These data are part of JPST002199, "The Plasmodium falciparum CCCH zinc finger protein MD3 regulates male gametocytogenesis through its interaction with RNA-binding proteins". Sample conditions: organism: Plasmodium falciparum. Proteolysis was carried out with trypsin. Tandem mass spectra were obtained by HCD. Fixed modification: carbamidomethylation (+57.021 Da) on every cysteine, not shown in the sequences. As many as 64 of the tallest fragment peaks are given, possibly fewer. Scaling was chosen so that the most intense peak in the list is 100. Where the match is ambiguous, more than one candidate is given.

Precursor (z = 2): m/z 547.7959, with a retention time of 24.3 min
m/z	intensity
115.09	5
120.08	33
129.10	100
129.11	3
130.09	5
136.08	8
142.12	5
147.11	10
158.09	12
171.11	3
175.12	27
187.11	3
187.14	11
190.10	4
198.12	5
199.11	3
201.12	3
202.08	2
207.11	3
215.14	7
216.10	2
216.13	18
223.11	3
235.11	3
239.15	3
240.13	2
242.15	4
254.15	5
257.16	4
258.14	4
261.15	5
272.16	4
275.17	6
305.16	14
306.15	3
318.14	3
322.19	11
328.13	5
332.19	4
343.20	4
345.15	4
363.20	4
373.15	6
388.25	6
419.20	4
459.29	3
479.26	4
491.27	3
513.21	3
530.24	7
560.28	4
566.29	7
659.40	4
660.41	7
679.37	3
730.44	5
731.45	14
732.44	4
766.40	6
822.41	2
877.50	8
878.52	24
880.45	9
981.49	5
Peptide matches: {"ITNSISFANK": "99%"}
Error: +0.4 ppm
Backbone bonds with an ion: 9 of 9
Measured neutral mass: 1093.577 Da
Fragment matches:
115.09	5	unassigned
120.08	33	F immonium
129.10	100	y1-H2O
129.11	3	unassigned
130.09	5	y1-NH3
136.08	8	unassigned
142.12	5	unassigned
147.11	10	y1
158.09	12	unassigned
171.11	3	unassigned
175.12	27	unassigned
187.11	3	unassigned
187.14	11	a2
190.10	4	unassigned
198.12	5	unassigned
199.11	3	unassigned
201.12	3	unassigned
202.08	2	unassigned
207.11	3	unassigned
215.14	7	b2
216.10	2	unassigned
216.13	18	unassigned
223.11	3	unassigned
235.11	3	unassigned
239.15	3	unassigned
240.13	2	unassigned
242.15	4	unassigned
254.15	5	unassigned
257.16	4	unassigned
258.14	4	unassigned
261.15	5	y2
272.16	4	unassigned
275.17	6	unassigned
305.16	14	unassigned
306.15	3	internal SFA
318.14	3	unassigned
322.19	11	unassigned
328.13	5	unassigned
332.19	4	y3
343.20	4	unassigned
345.15	4	unassigned
363.20	4	unassigned
373.15	6	unassigned
388.25	6	unassigned
419.20	4	unassigned
459.29	3	unassigned
479.26	4	y4
491.27	3	unassigned
513.21	3	unassigned
530.24	7	unassigned
560.28	4	unassigned
566.29	7	y5
659.40	4	unassigned
660.41	7	unassigned
679.37	3	y6
730.44	5	unassigned
731.45	14	unassigned
732.44	4	unassigned
766.40	6	y7
822.41	2	unassigned
877.50	8	unassigned
878.52	24	unassigned
880.45	9	y8
981.49	5	y9